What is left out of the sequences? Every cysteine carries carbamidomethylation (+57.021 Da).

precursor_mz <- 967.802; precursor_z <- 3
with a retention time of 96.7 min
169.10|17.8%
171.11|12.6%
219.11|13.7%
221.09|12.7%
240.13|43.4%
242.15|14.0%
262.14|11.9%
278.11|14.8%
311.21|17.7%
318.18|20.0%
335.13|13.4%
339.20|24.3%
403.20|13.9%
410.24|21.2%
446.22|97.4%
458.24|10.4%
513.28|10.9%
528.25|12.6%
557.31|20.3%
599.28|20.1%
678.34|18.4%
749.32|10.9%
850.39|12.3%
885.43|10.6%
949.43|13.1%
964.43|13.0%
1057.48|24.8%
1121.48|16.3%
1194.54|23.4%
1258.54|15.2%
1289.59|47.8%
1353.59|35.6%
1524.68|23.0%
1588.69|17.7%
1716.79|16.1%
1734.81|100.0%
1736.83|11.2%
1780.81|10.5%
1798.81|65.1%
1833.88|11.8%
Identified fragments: 262.14 y2 +DK, 446.22 y4 +PS, 949.43 y8, 1121.48 y10 +GD, 1258.54 y11 +H, 1588.69 y14 +SGW, 1798.81 y16 +PI, 171.11 b2 +IG, 885.43 y8-CH4SO, 1057.48 y10-CH4SO, 1194.54 y11-CH4SO, 1524.68 y14-CH4SO, 1734.81 y16-CH4SO, 1780.81 y16-H2O, 1833.88 y17-CH4SO, 528.25 b5-NH3, 599.28 b6-NH3, 240.13 internal PAA, 242.15 internal AAV, 318.18 internal VAF, 335.13 internal GYN, 339.20 internal PAAV, 410.24 internal PAAVA, 557.31 internal PAAVAF, 678.34 internal PISGWH
Plausible peptides:
  IGYNPAAVAFVPISGWHGDNM[+15.9949]LEPSDK (0.90)
Formula: C131H193N33O40S; Monoisotopic mass: 2900.3803 Da; Backbone bonds with an ion: 8 of 26; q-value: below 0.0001; Precursor neutral mass: 2900.384 Da

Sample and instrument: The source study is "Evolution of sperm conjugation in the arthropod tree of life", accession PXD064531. Cleaved with trypsin. Analysis was carried out on Orbitrap Fusion Lumos.